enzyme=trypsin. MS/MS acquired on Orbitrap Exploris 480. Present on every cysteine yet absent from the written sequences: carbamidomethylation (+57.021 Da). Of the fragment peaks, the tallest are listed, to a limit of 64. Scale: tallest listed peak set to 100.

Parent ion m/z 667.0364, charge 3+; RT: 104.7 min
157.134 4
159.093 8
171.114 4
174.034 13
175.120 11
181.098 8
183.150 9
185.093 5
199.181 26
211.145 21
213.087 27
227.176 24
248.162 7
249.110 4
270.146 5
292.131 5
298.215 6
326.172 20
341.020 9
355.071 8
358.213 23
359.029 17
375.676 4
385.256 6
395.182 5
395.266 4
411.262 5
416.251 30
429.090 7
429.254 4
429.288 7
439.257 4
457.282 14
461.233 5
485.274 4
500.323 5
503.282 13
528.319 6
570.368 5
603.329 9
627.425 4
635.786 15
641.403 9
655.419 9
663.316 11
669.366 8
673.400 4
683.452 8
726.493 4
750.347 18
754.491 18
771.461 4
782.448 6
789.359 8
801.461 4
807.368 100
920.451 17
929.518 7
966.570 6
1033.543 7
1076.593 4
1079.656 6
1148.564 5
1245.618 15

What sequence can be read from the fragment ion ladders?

Precursor m/z = 667.0364, charge = 3+, neutral mass = 1998.087 Da.

Starting from water plus a proton (19.018), the y series reads from the C-terminus:
y2 248.162: +229.144 = a gap (could be K + T, in either order)
y4 416.251: +168.089 = a gap (could be A + P, in either order)
y5 503.282: +87.031 = S
y6 663.316: +160.034 = C(+57.02)
y7 750.347: +87.031 = S
y8 807.368: +57.021 = G
y9 920.451: +113.083 = L/I
y10 1033.543: +113.092 = L/I
y11 1148.564: +115.021 = D
y12 1245.618: +97.054 = P
Delta (MH+ - last y): 753.48 = a stretch that the mass alone does not identify

In the b series, reading runs from the N-terminus and begins at a proton (1.007):
b2 227.176: +226.169 = a gap consistent with L/I + L/I
b3 298.215: +71.039 = A
b4 395.266: +97.051 = P
b6 655.419: +260.153 = a gap (could be F + L/I, in either order)
b7 754.491: +99.072 = V
b9 966.570: +212.079 = a gap (could be D + P, in either order)
b10 1079.656: +113.086 = L/I

Reading, N- to C-terminus: [226.169 Da]AP[260.153 Da]VPDLLGSCS[168.089 Da][229.144 Da] (unresolved stretches are given as masses). Each L may be isoleucine.

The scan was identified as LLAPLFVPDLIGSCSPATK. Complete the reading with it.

Gap 226.169 -> LL (226.168)
Gap 260.153 -> LF (260.152)
Gap 168.089 -> PA (168.090)
Gap 229.144 -> TK (229.143)
Whole peptide: calculated 1998.086 Da, measured 1998.087.

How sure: 0.99
Fragment assignments:
m/z 171.114: int IG
m/z 183.150: int PL-CO
m/z 185.093: int SP
m/z 199.181: a2
m/z 211.145: int PL
m/z 213.087: int PD
m/z 227.176: b2
m/z 248.162: y2
m/z 270.146: int PAT
m/z 298.215: b3
m/z 326.172: int PDL
m/z 358.213: int PLF
m/z 375.676: y7(2+)
m/z 395.182: y8-H2O(2+)
m/z 395.266: b4
m/z 416.251: y4
m/z 429.254: int APLF
m/z 439.257: int PDLI
m/z 457.282: int PLFV
m/z 485.274: y5-H2O
m/z 503.282: y5
m/z 627.425: a6
m/z 655.419: b6
m/z 663.316: y6
m/z 669.366: int PLFVPD
m/z 726.493: a7
m/z 750.347: y7
m/z 754.491: b7
m/z 789.359: y8-H2O
m/z 807.368: y8
m/z 920.451: y9
m/z 966.570: b9
m/z 1033.543: y10
m/z 1079.656: b10
m/z 1148.564: y11
m/z 1245.618: y12